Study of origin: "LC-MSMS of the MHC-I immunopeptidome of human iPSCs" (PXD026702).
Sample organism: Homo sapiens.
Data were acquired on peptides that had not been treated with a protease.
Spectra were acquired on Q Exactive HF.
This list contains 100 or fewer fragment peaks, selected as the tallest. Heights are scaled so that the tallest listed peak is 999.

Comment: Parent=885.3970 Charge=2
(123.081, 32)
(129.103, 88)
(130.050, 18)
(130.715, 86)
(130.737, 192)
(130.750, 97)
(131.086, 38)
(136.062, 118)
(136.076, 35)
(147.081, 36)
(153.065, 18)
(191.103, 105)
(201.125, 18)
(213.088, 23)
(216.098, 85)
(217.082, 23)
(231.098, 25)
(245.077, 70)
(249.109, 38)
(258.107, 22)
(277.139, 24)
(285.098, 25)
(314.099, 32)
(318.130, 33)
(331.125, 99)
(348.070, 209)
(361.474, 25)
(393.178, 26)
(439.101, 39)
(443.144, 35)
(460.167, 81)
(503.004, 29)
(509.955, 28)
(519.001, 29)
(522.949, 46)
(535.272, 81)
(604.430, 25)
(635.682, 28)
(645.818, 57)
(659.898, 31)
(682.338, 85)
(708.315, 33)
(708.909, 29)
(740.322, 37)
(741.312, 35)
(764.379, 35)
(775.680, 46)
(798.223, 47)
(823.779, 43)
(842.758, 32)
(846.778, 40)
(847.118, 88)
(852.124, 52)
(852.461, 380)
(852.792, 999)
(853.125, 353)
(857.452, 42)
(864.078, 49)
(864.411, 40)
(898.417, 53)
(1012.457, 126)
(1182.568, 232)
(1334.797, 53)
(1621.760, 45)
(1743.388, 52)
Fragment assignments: y2 at 191.103, b2 at 216.098, b3-NH3 at 314.099, internal SET at 318.130, b3 at 331.125, b4-NH3 at 443.144, b4 at 460.167, y5 at 535.272, y6 at 682.338, b7-H2O at 740.322, b7-NH3 at 741.312, y8 at 898.417, y9 at 1012.457, y11 at 1182.568
What it could be:
* TNDEQGLNSEFKSETA, 0.99
Elemental formula: C72H112N20O32
Calculated monoisotopic mass: 1768.7752 Da
Residues the ladder does not order: T1-N2, G6-L7, S9-E10, K12-E14, T15-A16